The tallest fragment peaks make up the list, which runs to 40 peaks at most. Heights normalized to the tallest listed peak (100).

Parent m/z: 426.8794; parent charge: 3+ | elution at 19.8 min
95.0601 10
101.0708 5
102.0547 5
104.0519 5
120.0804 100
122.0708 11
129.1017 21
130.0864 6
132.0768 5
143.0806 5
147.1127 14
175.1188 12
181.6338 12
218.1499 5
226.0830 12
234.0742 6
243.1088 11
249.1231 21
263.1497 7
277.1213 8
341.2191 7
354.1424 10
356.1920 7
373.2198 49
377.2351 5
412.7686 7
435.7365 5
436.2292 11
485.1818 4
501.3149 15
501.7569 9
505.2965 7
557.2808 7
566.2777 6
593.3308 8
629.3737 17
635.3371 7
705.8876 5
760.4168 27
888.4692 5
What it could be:
1. FENQMQKPTR (confidence 0.99)
Elemental formula: C54H87N17O17S
Explained intensity: 65%
Bond coverage: 8 of 9
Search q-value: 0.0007
What each peak is: imm(F) = 120.08, y3 = 373.22, y6 = 760.42, a2 = 249.12, y5 = 629.37, y4 = 501.31, y1 = 175.12, int. NQ = 243.11, y7-NH3(2+) = 436.23, y8(2+) = 501.76, b2 = 277.12, y9-H2O(2+) = 557.28, y3-NH3 = 356.19, y9(2+) = 566.28, y7 = 888.47, imm(E) = 102.05, imm(Q) = 101.07, imm(M) = 104.05, y7-H2O(2+) = 435.74

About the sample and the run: Sample species: Arabidopsis thaliana. The digest was prepared with trypsin. Fragmentation by HCD; spectra measured on Orbitrap Fusion.